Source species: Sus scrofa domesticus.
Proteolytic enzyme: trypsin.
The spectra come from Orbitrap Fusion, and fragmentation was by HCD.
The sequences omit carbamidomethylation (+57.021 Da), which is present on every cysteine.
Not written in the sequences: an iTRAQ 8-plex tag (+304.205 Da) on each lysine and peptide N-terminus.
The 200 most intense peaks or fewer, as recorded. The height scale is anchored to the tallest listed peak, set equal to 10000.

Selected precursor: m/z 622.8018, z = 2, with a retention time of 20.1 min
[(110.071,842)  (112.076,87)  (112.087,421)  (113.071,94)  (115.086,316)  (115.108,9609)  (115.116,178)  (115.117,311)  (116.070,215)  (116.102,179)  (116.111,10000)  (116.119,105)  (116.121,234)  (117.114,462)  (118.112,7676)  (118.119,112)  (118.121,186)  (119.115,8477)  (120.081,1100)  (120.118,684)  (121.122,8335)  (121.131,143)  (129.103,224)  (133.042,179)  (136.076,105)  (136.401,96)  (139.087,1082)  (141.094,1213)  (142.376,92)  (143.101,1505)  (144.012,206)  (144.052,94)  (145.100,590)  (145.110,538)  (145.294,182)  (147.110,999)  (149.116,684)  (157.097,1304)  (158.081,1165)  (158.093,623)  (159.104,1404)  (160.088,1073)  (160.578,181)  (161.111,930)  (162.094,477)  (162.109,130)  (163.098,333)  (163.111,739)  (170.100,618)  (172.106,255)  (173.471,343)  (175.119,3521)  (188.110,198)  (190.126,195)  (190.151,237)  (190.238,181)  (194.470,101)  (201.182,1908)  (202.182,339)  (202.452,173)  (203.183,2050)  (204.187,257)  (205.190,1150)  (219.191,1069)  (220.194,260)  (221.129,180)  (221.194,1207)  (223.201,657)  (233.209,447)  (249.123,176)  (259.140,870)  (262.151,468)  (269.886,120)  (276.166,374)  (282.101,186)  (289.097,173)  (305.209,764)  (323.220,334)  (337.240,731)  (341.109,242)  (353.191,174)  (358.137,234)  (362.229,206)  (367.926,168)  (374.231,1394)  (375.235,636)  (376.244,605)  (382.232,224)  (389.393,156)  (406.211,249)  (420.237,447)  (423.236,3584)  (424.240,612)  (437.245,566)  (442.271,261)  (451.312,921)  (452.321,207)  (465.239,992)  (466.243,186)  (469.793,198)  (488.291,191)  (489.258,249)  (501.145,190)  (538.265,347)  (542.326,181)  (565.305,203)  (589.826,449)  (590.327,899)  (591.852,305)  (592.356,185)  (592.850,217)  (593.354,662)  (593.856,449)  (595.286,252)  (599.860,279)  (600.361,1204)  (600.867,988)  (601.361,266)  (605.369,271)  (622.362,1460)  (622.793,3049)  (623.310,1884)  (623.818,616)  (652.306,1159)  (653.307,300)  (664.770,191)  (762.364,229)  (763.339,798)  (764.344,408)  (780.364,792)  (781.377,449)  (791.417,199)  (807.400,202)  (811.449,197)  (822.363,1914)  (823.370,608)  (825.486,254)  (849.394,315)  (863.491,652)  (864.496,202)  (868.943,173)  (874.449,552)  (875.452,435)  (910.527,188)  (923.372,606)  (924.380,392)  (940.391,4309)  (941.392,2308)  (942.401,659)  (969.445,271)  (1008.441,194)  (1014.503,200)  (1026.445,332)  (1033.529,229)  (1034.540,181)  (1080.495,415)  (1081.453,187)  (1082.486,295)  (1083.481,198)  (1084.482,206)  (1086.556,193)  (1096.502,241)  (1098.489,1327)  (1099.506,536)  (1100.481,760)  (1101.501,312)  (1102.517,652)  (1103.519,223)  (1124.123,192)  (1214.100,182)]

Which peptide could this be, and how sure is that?
CQGGDFTR 99%

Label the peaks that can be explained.
imm R-NH3	112.087
tag reporter	115.108
tag reporter	115.116
tag reporter	115.117
tag reporter	116.102
tag reporter	116.111
tag reporter	116.119
tag reporter	116.121
tag reporter	117.114
tag reporter	118.112
tag reporter	118.119
tag reporter	118.121
tag reporter	119.115
tag reporter	120.118
tag reporter	121.122
imm C(cam)	133.042
y1-NH3	158.093
y1	175.119
y2-NH3	259.140
y2	276.166
internal-QGGD	358.137
y3-NH3	406.211
y3	423.236
y3 isotope	424.240
a1	437.245
b1	465.239
b1 isotope	466.243
y4	538.265
a2	565.305
y5	595.286
y6	652.306
y6 isotope	653.307
y7-H2O	762.364
y7-NH3	763.339
y7-NH3 isotope	764.344
y7	780.364
b5	822.363
b5 isotope	823.370
b6	969.445

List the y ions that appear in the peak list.
y1, y2, y3, y4, y5, y6 and y7.

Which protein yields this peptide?
Peptidyl-prolyl cis-trans isomerase A (PPIA, P62936), residues 62 to 69 (other genes whose proteins hold it: 13).

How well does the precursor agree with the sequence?
Error -2.6 ppm vs. calculated m/z 622.8034.

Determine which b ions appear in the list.
b1, b5 and b6.